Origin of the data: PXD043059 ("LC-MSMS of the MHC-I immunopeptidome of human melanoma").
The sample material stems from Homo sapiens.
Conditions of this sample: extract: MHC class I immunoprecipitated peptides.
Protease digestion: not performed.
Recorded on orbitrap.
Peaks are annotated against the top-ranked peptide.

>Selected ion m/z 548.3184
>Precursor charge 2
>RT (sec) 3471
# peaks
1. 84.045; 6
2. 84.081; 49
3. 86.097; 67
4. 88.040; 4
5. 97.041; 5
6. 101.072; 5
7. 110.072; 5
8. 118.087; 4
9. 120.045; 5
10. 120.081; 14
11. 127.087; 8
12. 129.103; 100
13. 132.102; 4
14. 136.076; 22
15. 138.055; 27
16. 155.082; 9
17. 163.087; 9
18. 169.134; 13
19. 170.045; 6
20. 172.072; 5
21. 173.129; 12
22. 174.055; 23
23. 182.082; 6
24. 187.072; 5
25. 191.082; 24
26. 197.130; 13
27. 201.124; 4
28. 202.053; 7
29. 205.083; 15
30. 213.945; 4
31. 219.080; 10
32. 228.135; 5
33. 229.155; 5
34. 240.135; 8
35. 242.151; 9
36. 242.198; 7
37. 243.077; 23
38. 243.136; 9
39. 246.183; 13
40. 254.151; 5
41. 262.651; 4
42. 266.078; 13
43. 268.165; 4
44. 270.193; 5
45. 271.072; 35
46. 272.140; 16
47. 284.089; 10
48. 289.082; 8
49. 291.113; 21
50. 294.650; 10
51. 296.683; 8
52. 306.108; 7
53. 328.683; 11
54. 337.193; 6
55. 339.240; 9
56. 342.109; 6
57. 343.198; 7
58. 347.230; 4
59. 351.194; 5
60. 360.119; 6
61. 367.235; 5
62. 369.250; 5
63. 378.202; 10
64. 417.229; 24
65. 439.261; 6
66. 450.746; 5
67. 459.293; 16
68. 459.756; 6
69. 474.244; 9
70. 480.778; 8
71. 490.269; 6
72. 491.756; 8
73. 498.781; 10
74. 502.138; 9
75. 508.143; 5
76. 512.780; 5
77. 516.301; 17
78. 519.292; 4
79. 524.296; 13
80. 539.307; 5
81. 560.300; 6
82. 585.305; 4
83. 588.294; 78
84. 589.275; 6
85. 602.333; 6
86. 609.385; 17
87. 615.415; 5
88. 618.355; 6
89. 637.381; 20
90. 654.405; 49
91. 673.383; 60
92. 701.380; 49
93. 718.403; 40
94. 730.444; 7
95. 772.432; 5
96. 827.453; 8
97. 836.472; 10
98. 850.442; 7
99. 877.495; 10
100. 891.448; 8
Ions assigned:
118.087: y1 +V
246.183: y2 +K
347.230: y3 +T
836.472: y7
602.333: b5
850.442: b7 +FT
229.155: y2-17
718.403: y6-17
585.305: b5-17
480.778: b8-18^2
539.307: precursor-18^2
84.045: imm(Q-17)
84.081: imm(K-17)
86.097: imm(L/I)
101.072: imm(Q)
120.081: imm(F)
Call: KMTQLFTKV
Confidence in the match: highly likely, 90%
Runners-up: none close
Chemical formula: C50H86N12O13S
Backbone bonds with an ion: 5 of 8
Protein: Hypoxia-inducible factor 1-alpha (HIF1A, Q16665)
Position in protein: 370-378
Organism: Homo sapiens
Residues whose order the peaks leave open: K1-M2, T3-L5